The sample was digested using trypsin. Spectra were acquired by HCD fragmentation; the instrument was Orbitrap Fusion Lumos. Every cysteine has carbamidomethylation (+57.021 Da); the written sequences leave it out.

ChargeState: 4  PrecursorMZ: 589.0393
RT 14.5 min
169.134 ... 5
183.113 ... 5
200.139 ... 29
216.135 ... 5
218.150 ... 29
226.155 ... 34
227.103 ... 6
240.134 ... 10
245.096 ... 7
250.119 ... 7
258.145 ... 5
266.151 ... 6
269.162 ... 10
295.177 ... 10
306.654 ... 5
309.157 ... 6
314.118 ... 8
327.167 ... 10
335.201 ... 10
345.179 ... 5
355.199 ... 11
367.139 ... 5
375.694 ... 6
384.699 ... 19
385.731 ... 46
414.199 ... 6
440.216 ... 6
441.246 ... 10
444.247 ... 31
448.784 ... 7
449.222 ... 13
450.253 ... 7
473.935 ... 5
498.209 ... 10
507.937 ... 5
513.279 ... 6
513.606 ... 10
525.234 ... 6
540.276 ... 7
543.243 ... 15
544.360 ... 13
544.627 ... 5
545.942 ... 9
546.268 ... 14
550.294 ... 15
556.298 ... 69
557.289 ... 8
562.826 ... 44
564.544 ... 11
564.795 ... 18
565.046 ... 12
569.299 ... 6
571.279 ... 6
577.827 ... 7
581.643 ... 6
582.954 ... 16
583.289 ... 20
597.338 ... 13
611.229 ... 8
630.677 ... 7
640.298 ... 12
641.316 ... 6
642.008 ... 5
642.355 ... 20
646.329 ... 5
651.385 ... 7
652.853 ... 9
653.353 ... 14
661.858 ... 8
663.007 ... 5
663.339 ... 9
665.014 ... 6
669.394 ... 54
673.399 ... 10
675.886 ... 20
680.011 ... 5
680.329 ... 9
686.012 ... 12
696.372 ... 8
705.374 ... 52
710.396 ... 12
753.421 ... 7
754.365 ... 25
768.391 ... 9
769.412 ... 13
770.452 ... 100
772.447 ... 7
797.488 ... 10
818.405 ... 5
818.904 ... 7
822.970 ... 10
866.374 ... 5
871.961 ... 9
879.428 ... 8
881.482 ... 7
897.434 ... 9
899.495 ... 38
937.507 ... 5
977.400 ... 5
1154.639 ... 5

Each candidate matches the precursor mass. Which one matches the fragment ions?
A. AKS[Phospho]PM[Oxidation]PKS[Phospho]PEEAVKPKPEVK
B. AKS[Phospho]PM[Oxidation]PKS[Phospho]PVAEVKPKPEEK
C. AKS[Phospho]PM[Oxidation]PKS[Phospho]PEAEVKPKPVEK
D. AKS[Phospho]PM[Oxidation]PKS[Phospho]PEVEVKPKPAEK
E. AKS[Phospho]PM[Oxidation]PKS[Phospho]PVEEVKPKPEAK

E, AKS[Phospho]PM[Oxidation]PKS[Phospho]PVEEVKPKPEAK.

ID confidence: 0.99
Identified fragments:
183.113  b2-NH3
200.139  b2
218.150  y2
269.162  b3-H3PO4
335.201  y6(2+)
355.199  internal KPE
367.139  b3
444.247  y4
448.784  y8(2+)
564.544  prec-H3PO4(4+)
564.795  prec-H3PO4(4+) 13C
565.046  prec-H3PO4(4+) 13C2
571.279  y19(4+)
577.827  y10(2+)
581.643  y15(3+)
611.229  b5
651.385  y6-H2O
663.007  y17(3+)
663.339  y17(3+) 13C
669.394  y6
675.886  y12(2+)
710.396  y13-H3PO4(2+)
797.488  y7
822.970  y15-H3PO4(2+)
871.961  y15(2+)
1154.639  y10